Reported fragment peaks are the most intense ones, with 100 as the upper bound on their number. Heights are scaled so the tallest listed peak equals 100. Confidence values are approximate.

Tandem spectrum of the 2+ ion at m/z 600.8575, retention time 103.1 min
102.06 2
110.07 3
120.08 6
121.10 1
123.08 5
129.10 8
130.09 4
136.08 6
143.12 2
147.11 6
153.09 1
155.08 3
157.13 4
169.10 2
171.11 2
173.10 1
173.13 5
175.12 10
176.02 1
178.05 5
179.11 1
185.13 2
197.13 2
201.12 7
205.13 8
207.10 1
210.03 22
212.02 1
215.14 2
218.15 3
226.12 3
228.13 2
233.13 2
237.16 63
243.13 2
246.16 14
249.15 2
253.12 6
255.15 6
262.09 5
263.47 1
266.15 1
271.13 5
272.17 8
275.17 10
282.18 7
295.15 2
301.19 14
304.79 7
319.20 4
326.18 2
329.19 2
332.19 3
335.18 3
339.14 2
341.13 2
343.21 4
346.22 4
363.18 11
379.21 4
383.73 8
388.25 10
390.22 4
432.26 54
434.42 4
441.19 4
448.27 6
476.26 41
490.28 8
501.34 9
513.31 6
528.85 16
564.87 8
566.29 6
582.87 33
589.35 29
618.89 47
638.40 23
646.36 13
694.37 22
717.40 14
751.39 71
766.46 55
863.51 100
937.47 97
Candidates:
  (pyro)-QLIPGAHLIGAK	very high, 99%
Formula: C56H93N15O14; Precursor error: -1.8 ppm; Precursor neutral mass: 1199.700 Da; Residues the ladder does not order: Q1-I3, G5-A6
Fragment ions:
110.07	immonium H
129.10	y1-H2O
130.09	y1-NH3
147.11	y1
197.13	a2
201.12	y2-NH3
218.15	y2
226.12	int. PGA
275.17	y3
363.18	int. PGAH
379.21	int. GAHL
383.73	y8²⁺
388.25	y4
432.26	y9²⁺
476.26	int. PGAHL
501.34	y5
589.35	int. PGAHLI
638.40	y6
766.46	y8
863.51	y9

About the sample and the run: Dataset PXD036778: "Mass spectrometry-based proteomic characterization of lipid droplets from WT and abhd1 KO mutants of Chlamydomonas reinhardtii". Sampled organism(s): Chlamydomonas reinhardtii. Sample details: material: isolated lipid droplets; treatment: nitrogen starvation; genotype: abhd1-1 knockout. Cleavage enzyme: trypsin. Measurements were performed with Q Exactive HF as the instrument.